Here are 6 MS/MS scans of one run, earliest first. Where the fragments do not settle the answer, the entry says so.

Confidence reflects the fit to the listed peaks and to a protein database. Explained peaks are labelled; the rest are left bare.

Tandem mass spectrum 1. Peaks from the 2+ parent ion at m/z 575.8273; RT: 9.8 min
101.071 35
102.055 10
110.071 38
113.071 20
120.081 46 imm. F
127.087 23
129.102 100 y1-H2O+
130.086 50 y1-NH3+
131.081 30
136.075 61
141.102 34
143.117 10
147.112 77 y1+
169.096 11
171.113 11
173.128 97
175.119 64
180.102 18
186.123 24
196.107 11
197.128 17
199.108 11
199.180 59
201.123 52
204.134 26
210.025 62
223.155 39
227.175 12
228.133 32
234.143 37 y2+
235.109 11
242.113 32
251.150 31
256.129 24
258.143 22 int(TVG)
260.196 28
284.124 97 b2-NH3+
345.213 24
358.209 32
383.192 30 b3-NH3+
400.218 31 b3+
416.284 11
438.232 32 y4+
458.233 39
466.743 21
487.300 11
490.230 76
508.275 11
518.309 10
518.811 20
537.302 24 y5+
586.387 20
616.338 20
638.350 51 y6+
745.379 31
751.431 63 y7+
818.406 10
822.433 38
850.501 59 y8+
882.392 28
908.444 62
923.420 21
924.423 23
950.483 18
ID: [Carbamidomethyl]-DKVITVGFSK
Estimated confidence: 50%
Also possible: DK[Carbamidomethyl]VITVGFSK, 15%; D[Carbamidomethyl]KVITVGFSK, 10%
The peaks do not settle the modification site.

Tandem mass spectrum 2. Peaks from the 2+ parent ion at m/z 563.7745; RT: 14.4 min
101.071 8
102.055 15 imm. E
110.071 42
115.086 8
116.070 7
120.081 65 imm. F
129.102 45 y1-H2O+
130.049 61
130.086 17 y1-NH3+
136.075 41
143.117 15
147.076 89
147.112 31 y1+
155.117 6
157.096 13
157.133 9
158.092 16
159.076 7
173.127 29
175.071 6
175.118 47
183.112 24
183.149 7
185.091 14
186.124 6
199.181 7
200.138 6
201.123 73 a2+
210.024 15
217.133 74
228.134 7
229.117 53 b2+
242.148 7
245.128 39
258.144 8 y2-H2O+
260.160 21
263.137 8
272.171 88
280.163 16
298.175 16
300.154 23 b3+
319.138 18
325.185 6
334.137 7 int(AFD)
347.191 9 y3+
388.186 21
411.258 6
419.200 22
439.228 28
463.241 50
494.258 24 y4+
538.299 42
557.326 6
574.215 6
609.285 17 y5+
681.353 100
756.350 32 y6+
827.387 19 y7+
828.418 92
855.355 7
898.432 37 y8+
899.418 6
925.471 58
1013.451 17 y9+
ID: LN[Deamidated]AAFDFAEK
Estimated confidence: 99%

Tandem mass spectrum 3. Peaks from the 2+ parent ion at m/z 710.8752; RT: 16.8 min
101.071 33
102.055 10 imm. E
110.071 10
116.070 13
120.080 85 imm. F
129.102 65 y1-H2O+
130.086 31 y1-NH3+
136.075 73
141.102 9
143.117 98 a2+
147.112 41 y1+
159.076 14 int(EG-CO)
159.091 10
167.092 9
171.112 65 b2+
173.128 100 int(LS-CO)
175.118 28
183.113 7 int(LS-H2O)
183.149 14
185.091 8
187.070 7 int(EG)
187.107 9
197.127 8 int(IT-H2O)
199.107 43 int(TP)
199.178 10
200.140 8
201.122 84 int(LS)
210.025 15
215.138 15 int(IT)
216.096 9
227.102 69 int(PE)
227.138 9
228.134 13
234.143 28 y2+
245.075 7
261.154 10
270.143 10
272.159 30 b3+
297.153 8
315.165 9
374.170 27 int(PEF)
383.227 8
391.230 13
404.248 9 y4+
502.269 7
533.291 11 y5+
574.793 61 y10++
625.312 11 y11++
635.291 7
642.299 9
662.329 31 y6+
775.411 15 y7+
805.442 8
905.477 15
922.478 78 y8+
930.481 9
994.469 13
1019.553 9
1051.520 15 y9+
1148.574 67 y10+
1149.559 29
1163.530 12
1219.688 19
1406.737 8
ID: GITPEFIEEGLSK at M+1
Estimated confidence: 99%

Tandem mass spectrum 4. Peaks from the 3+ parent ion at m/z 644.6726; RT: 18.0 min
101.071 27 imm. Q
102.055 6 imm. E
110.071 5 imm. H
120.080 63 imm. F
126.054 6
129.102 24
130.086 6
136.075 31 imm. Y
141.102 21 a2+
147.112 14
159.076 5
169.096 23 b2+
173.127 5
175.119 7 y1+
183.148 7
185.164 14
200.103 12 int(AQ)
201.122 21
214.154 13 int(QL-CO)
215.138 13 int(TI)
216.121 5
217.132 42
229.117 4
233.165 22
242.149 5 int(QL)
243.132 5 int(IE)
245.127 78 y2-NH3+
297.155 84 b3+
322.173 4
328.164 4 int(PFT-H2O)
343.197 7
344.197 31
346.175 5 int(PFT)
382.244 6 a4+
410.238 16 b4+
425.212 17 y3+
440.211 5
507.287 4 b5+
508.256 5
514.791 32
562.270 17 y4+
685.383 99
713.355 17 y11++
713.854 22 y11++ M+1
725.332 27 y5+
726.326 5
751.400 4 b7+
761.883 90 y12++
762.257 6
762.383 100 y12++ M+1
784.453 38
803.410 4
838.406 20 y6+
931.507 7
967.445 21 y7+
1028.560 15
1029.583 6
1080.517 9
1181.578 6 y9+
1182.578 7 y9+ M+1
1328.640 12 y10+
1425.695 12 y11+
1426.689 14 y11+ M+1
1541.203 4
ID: PAQLPPFTIELYHYSR
Estimated confidence: 99%

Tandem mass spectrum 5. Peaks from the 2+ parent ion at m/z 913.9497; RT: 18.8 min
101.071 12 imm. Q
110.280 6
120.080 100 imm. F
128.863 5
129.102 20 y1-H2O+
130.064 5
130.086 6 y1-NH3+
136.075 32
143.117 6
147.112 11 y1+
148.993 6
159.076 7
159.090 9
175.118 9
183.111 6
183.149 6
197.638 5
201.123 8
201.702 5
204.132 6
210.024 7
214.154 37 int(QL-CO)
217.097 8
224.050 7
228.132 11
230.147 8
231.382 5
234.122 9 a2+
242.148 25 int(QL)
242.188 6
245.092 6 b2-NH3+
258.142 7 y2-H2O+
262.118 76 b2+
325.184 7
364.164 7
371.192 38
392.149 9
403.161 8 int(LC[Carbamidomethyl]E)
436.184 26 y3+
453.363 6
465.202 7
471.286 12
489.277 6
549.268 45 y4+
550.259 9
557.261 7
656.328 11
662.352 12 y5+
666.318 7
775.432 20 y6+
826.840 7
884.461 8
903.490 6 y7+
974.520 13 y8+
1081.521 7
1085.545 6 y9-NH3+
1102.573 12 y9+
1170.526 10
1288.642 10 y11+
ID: FNFEDAQAQLILC[Carbamidomethyl]EK at M+1
Estimated confidence: 90%

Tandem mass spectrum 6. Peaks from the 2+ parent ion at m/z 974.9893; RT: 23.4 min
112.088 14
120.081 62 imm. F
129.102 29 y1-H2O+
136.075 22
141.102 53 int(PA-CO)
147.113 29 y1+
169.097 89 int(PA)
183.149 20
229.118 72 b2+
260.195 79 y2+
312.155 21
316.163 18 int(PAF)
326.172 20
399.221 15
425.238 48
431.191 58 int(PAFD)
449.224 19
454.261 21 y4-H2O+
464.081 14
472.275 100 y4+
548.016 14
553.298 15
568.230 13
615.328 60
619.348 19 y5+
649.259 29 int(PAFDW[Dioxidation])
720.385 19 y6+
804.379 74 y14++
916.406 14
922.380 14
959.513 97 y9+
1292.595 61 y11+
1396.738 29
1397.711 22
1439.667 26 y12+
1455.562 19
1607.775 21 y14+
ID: LDIPAFDW[Dioxidation]PAATFPDLK
Estimated confidence: 90%

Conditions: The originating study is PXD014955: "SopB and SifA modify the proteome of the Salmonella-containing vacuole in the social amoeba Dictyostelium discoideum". Species listed for the study: Dictyostelium discoideum and Salmonella enterica subsp. enterica serovar Typhimurium str. 14028S. Experimental condition: fraction: gel slice 5. Protein cleavage by trypsin. MS instrument: Q Exactive | fragmentation: HCD.